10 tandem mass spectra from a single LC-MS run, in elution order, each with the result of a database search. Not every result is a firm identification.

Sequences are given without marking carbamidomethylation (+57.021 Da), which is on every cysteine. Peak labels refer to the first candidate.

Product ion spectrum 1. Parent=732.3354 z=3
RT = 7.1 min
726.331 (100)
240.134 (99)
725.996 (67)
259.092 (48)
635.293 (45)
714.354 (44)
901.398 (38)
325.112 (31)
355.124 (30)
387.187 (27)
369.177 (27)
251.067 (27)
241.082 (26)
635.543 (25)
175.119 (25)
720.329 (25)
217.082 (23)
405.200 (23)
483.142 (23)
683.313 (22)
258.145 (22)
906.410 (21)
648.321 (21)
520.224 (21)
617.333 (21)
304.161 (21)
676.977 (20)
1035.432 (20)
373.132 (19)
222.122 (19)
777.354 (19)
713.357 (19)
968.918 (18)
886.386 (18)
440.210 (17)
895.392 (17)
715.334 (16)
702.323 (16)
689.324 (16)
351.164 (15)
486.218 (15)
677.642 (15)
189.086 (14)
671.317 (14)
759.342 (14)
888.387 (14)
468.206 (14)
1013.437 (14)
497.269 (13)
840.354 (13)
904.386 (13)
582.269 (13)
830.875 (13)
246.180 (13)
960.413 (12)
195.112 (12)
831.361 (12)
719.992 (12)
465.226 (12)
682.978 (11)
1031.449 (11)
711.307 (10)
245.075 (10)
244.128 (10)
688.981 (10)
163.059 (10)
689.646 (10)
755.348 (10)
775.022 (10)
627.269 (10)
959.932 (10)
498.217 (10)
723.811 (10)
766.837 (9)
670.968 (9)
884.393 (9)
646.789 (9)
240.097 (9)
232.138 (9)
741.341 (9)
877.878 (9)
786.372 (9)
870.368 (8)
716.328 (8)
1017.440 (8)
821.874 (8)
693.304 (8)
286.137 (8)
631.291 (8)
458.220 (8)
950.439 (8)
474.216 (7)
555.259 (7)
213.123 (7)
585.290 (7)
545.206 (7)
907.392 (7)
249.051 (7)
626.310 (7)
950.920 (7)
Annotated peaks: none
Suggested sequence: not identified

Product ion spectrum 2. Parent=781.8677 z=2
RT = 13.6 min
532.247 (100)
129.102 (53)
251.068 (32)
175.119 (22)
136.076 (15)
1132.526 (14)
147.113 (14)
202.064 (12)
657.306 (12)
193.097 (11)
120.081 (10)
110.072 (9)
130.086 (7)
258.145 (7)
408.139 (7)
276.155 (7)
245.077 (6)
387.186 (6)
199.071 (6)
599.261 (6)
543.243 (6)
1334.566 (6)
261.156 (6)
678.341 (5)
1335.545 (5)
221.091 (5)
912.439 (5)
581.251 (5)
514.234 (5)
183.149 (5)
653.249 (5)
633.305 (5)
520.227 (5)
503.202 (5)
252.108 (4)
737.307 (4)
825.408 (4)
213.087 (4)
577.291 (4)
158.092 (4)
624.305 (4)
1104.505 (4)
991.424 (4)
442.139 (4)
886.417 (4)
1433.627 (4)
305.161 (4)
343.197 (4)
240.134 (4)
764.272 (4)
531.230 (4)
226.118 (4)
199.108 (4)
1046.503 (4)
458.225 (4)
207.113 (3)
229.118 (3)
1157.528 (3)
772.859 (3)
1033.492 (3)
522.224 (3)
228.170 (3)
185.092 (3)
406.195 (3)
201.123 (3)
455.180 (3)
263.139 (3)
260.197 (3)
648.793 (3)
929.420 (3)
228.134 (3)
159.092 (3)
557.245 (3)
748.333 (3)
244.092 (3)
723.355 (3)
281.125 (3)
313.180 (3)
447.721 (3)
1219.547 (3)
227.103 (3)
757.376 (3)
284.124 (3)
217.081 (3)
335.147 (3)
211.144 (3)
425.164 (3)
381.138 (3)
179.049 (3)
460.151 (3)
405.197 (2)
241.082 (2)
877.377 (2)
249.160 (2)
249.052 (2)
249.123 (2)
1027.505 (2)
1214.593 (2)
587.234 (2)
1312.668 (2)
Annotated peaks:
ion	m/z
y_1	147.113
y_2	276.155
y_3	405.197
y_4	520.227
y_5	633.305
y_6	748.333
y_7	877.377
y_8	991.424
y_9	1104.505
y_11	1334.566
y_12	1433.627
b_2	228.170
b_3	343.197
b_4	458.225
b_8	929.420
b_10	1157.528
y_1-H2O	129.102
y_1-NH3	130.086
y_2-H2O	258.145
y_3-H2O	387.186
y_4-NH3	503.202
b_2-NH3	211.144
precursor-NH3²⁺	772.859
Suggested sequence: KVDDLNEDLDEEK via the M+1 peak
Probability: 0.99
Molecular formula: C64H104N16O29
Calculated mass: 1560.7155 Da
Intensity explained: 25%
Order taken from the database: none

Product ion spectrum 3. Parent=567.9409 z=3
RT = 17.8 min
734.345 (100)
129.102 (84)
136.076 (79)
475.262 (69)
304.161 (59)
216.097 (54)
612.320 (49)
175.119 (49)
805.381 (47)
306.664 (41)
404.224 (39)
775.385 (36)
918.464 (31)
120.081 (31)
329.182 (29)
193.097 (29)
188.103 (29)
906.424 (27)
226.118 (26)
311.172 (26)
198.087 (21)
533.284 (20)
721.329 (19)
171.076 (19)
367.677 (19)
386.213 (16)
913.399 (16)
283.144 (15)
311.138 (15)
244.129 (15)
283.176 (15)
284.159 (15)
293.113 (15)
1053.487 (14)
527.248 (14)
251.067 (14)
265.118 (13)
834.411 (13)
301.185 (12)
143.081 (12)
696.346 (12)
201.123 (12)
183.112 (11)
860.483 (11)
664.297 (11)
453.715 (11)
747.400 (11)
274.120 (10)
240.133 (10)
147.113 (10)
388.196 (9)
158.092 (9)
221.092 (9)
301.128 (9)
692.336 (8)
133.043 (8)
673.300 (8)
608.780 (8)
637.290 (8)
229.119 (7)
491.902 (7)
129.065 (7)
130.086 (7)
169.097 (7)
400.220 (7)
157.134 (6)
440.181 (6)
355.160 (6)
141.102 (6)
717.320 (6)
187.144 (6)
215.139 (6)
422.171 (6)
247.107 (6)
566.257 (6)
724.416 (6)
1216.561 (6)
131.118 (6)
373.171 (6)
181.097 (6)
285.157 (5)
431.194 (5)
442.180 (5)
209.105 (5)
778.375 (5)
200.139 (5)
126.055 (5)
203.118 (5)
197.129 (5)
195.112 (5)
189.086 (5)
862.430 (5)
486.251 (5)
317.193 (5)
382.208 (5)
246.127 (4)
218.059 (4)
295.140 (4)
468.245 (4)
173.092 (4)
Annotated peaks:
ion	m/z
y_1	175.119
y_3	317.193
y_4	404.224
y_5	475.262
y_6	612.320
y_6²⁺	306.664
y_7	775.385
y_7²⁺	388.196
y_10	1216.561
y_10²⁺	608.780
y_11²⁺	673.300
y_12³⁺	491.902
b_2	229.119
b_4	486.251
y_1-NH3	158.092
y_4-H2O	386.213
y_11-H2O²⁺	664.297
b_4-H2O	468.245
a_2	201.123
int(DKE-H2O)	355.160
int(DKE)	373.171
int(FFM[+15.9949])	442.180
imm F	120.081
imm Y	136.076
Suggested sequence: LDKEFFM[+15.9949]YHASAAR
Probability: 0.99
Molecular formula: C77H112N20O22S
Calculated mass: 1700.7981 Da
Intensity explained: 31%
Order taken from the database: L1-D2, F5-M7

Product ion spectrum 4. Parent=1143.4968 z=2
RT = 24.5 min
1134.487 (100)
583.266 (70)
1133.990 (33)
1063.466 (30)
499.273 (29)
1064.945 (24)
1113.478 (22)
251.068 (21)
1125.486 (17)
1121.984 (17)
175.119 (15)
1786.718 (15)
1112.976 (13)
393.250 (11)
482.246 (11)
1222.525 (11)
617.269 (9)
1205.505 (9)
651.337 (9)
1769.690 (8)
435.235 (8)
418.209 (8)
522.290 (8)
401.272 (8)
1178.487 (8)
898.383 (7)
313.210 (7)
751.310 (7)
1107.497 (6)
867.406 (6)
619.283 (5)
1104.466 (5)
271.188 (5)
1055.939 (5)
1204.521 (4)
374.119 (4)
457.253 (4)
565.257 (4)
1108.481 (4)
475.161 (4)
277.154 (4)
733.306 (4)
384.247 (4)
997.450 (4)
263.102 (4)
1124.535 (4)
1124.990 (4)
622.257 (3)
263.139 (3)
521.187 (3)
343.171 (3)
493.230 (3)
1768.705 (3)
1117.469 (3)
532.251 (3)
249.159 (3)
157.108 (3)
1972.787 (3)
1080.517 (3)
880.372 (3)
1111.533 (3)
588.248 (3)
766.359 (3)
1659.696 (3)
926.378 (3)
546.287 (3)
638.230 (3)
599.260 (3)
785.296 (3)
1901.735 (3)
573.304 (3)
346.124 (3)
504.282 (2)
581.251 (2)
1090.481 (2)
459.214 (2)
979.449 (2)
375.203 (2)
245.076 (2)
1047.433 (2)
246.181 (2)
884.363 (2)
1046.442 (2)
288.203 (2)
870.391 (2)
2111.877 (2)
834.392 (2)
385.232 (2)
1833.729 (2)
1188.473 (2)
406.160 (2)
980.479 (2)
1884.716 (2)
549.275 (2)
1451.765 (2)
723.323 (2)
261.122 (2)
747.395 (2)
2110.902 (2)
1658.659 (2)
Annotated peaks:
ion	m/z
y_1	175.119
y_3	435.235
y_4	549.275
y_8	1063.466
y_9	1178.487
y_13	1658.659
y_14	1786.718
y_15	1901.735
y_16	1972.787
y_17²⁺	1064.945
b_2	313.210
b_3	384.247
b_4	499.273
b_9	1107.497
b_10	1222.525
b_17²⁺	1055.939
y_1-H2O	157.108
y_3-NH3	418.209
y_4-NH3	532.251
y_8-NH3	1046.442
y_14-H2O	1768.705
y_14-NH3	1769.690
y_15-NH3	1884.716
b_4-NH3	482.246
b_9-NH3	1090.481
b_10-H2O	1204.521
b_10-NH3	1205.505
b_15-NH3	1833.729
b_17-NH3²⁺	1047.433
precursor-H2O²⁺	1133.990
precursor-NH3²⁺	1134.487
int(ED)	245.076
int(PY)	261.122
int(RAD)	343.171
Suggested sequence: RRADQGMYEDMYYGNPYR via the M+1 peak
Probability: 0.99
Molecular formula: C98H141N29O31S2
Calculated mass: 2283.9790 Da
Intensity explained: 50%
Order taken from the database: G6-E9, M11-G14, P16-Y17

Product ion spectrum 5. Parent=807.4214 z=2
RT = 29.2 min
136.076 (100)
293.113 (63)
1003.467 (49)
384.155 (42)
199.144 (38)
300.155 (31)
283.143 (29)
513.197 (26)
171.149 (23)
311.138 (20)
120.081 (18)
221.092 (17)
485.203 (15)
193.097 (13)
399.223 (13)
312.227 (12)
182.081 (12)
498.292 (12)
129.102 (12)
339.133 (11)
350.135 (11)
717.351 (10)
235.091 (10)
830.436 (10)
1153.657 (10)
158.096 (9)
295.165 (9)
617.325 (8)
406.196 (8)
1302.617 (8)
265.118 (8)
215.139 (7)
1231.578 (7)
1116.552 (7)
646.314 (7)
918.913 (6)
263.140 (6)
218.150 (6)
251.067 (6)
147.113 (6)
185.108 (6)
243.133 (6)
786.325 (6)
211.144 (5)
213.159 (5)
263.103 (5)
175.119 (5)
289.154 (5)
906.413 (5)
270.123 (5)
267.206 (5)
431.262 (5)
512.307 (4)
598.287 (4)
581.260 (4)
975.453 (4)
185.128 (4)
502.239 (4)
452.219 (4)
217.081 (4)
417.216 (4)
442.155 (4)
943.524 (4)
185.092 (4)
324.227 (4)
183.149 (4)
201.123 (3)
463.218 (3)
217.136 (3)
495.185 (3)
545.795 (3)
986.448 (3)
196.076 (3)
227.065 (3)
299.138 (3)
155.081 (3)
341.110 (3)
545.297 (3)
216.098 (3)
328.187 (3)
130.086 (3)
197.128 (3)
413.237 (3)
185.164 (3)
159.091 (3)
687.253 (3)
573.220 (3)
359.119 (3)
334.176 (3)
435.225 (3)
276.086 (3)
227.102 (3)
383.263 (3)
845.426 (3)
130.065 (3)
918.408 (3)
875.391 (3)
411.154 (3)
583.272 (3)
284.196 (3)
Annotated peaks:
ion	m/z
y_1	147.113
y_8	646.314
y_9	717.351
y_10	830.436
y_11	943.524
y_13	1153.657
b_3	359.119
y_1-H2O	129.102
y_1-NH3	130.086
b_2-H2O	227.065
b_3-H2O	341.110
b_4-H2O	442.155
a_2	217.081
Suggested sequence: EDNTPLIIAGGGGGVDK via the M+1 peak
Probability: 0.65

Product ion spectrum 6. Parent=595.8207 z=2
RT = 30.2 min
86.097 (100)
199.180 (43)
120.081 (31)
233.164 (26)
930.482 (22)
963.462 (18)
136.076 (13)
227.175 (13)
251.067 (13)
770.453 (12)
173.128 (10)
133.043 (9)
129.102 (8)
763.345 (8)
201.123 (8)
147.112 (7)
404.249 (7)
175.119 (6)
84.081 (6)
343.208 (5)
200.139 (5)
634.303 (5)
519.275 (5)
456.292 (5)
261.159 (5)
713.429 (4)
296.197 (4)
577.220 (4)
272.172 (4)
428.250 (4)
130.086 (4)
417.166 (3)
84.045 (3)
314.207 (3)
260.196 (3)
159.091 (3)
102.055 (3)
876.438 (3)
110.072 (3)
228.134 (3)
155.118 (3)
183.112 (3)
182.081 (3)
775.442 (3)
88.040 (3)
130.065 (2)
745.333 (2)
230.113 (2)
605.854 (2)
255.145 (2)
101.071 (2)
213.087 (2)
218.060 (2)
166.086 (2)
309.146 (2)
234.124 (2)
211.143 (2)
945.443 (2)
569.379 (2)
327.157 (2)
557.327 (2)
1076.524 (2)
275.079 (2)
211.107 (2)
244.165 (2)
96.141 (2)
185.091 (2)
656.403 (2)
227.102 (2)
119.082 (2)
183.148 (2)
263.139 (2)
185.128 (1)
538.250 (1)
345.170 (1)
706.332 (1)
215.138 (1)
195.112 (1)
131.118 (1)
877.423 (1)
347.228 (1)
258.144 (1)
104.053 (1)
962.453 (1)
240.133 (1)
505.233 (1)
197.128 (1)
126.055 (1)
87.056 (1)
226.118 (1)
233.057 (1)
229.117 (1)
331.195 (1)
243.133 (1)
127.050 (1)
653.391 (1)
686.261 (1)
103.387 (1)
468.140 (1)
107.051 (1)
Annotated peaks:
ion	m/z
y_1	147.112
y_2	260.196
y_3	347.228
y_4	404.249
y_5	519.275
y_6	634.303
y_7	763.345
y_9	963.462
b_2	227.175
b_3	314.207
y_1-H2O	129.102
y_1-NH3	130.086
y_7-H2O	745.333
y_9-H2O	945.443
b_3-H2O	296.197
a_2	199.180
int(LS-CO)	173.128
int(LS-H2O)	183.112
int(LS)	201.123
int(LE-CO)	215.138
int(GSL-H2O)	240.133
int(LE)	243.133
int(GSL)	258.144
imm E-H2O	84.045
imm K-NH3	84.081
imm L/I	86.097
imm D	88.040
imm E	102.055
Suggested sequence: LLSLEDDGSLK via the M+1 peak
Probability: 0.99
Molecular formula: C51H88N12O20
Calculated mass: 1188.6238 Da
Intensity explained: 51%
Order taken from the database: none

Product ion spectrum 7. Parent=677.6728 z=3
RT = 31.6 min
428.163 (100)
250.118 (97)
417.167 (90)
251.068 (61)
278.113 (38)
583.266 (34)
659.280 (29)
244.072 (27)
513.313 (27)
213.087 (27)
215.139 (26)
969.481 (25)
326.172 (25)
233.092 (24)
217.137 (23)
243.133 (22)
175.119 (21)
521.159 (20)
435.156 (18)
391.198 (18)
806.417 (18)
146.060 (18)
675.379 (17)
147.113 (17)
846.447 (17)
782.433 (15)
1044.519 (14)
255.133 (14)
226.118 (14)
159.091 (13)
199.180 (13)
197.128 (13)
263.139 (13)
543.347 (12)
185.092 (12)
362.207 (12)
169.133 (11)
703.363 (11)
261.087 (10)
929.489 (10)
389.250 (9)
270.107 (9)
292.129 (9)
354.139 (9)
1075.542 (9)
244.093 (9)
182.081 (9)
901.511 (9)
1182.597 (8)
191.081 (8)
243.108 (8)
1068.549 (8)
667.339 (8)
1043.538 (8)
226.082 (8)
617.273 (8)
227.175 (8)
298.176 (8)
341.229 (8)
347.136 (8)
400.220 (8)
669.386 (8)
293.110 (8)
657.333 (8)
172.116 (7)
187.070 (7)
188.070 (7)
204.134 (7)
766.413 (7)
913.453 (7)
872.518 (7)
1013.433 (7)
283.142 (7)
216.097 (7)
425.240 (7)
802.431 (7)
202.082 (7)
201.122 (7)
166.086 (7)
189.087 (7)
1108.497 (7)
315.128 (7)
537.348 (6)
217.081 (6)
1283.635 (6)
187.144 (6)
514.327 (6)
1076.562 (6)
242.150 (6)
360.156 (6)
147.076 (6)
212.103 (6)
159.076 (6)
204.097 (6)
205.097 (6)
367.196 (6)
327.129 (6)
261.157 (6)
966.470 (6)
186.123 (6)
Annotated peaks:
ion	m/z
y_1	147.113
y_3	389.250
y_6	675.379
y_7	806.417
y_8	969.481
y_9	1068.549
y_10	1182.597
y_11	1283.635
b_2	278.113
b_3	391.198
b_2-NH3	261.087
a_2	250.118
Suggested sequence: NYILDQTNVYMSAQNKK via the M+1 peak
Probability: 0.98
Molecular formula: C88H140N24O29S
Calculated mass: 2028.9939 Da
Intensity explained: 19%
Order taken from the database: N1-Y2, L4-Q6, S12-Q14, N15-K16

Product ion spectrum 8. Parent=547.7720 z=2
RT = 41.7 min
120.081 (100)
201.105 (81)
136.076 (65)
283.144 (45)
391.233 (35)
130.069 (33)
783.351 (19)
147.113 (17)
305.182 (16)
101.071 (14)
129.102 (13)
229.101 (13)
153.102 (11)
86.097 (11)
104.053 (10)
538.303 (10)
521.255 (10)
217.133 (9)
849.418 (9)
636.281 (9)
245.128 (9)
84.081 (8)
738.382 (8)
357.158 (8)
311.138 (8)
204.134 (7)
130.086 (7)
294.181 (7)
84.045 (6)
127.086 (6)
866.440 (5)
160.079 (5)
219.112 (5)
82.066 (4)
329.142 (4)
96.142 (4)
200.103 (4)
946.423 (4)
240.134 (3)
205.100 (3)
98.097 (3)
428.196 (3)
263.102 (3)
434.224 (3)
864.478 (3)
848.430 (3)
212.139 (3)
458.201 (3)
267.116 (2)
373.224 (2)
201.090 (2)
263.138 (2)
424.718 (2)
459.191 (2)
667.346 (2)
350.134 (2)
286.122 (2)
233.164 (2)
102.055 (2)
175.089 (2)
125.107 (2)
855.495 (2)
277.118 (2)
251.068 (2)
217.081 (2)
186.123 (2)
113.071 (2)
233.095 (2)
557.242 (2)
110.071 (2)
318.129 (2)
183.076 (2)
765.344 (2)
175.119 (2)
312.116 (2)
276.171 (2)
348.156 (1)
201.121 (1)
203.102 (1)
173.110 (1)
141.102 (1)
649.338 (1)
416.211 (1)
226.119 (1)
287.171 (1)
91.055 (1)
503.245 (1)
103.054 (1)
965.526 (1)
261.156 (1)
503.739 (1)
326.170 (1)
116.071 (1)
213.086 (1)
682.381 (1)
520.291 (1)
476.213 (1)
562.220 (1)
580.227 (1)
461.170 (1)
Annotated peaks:
ion	m/z
y_1	147.113
y_2	294.181
y_3	391.233
y_4	538.303
y_5	667.346
y_6	738.382
y_7	866.440
b_2	229.101
b_3	357.158
b_4	428.196
b_5	557.242
y_1-H2O	129.102
y_1-NH3	130.086
y_2-H2O	276.171
y_3-H2O	373.224
y_4-H2O	520.291
y_5-H2O	649.338
y_7-H2O	848.430
y_7-NH3	849.418
y_7-H2O²⁺	424.718
b_7-H2O	783.351
a_2	201.105
int(QA)	200.103
int(FP-CO)	217.133
int(FP)	245.128
int(EF)	277.118
int(AEF)	348.156
int(QAEF)	476.213
imm E-H2O	84.045
imm K-NH3	84.081
imm Q	101.071
imm E	102.055
imm M	104.053
imm F	120.081
Suggested sequence: [+26.0157]-AMQAEFPFK
Probability: 0.90
Calculated mass: 1093.5267 Da
Intensity explained: 56%
Order taken from the database: A1-M2

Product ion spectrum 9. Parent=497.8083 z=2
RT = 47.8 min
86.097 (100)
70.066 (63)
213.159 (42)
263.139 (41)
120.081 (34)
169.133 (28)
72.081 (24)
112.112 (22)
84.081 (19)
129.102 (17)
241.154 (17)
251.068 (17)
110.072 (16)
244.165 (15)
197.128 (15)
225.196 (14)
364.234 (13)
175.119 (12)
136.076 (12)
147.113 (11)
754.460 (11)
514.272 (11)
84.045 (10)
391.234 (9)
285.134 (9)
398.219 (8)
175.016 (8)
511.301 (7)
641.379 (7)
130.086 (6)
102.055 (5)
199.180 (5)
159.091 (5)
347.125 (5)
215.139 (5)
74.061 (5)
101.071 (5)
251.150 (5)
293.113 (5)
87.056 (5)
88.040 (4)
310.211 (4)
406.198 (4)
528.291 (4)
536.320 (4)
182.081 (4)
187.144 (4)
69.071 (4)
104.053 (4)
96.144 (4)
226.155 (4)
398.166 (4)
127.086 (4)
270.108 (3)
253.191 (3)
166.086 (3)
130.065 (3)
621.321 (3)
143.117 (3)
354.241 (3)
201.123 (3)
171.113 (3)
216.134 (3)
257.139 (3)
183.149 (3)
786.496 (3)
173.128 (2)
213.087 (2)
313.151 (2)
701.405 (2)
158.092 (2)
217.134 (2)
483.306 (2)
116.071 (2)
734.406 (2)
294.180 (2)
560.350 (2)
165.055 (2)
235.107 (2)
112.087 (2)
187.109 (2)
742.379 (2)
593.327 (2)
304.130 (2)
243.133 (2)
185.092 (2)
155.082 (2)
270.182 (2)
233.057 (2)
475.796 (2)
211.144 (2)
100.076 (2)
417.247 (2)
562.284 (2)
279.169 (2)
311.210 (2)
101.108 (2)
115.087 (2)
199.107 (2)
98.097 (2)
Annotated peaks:
ion	m/z
y_1	147.113
y_2	244.165
y_3	391.234
y_4	528.291
y_5	641.379
y_6	754.460
b_2	241.154
b_3	354.241
y_1-H2O	129.102
y_1-NH3	130.086
y_2-H2O	226.155
a_1	100.076
a_2	213.159
int(LH)	251.150
int(HF-CO)	257.139
int(HF)	285.134
int(ILH)	364.234
int(LHF)	398.219
int(ILHF)	511.301
imm P	70.066
imm T	74.061
imm K-NH3	84.081
imm L/I	86.097
imm K	101.108
imm H	110.072
imm F	120.081
Suggested sequence: [+26.0157]-TLILHFPK
Probability: 0.55

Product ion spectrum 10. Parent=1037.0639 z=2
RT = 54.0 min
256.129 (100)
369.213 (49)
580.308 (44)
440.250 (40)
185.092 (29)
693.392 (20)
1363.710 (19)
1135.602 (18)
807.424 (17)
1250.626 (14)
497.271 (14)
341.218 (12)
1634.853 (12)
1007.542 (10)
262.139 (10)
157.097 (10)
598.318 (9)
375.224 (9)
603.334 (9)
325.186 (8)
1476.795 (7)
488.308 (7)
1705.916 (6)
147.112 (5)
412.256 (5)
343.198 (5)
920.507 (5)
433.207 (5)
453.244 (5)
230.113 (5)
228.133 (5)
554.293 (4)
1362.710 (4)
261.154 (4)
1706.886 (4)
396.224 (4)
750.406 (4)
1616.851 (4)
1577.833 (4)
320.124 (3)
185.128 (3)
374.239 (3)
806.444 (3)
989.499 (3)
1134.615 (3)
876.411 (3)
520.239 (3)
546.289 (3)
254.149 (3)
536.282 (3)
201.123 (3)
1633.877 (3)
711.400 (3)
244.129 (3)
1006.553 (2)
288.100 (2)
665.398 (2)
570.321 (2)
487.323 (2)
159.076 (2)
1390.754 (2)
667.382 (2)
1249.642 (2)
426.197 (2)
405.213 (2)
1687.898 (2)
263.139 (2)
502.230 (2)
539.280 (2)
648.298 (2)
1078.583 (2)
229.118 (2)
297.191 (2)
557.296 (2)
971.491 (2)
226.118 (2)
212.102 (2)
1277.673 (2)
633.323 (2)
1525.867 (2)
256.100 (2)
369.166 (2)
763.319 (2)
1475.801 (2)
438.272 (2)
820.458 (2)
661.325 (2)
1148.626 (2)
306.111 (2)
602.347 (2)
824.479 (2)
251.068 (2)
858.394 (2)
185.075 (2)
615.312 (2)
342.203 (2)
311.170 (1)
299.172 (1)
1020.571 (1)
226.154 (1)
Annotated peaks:
ion	m/z
y_1	147.112
y_2	261.154
y_3	374.239
y_4	487.323
y_5	602.347
y_7	806.444
y_9	1006.553
y_11	1134.615
y_12	1249.642
y_13	1362.710
y_14	1475.801
y_16	1633.877
b_2	185.092
b_3	256.129
b_4	369.213
b_5	440.250
b_6	497.271
b_7	598.318
b_8	711.400
b_9	824.479
y_2-NH3	244.129
y_16-NH3	1616.851
y_17-NH3	1687.898
b_7-H2O	580.308
b_8-H2O	693.392
a_2	157.097
a_3	228.133
a_4	341.218
a_5	412.256
a_7	570.321
int(GT)	159.076
int(AL)	185.128
int(SL)	201.123
int(AGT-H2O)	212.102
int(ID)	229.118
int(AGT)	230.113
int(GFD)	320.124
int(IID)	342.203
int(LAGT)	343.198
int(SLGF)	405.213
int(LGFD)	433.207
Suggested sequence: [+26.0157]-SAALAGTIIDGASLGFDILNK
Probability: 0.90
Calculated mass: 2072.1154 Da
Intensity explained: 63%
Order taken from the database: S1-A2, G11-A12, S13-L14, G15-F16

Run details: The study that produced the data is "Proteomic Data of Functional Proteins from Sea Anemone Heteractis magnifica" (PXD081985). Proteins of the sea anemone Heteractis magnifica tentacle and column were profiled by integrating transcriptome and shotgun proteomics to catalogue venom and functional protein families. This deposit holds tissue proteome runs; the tissues were compared descriptively. The sample: organism: Heteractis magnifica; material: tentacle tissue. Digestion enzyme: trypsin. Acquisition: HCD on Q Exactive.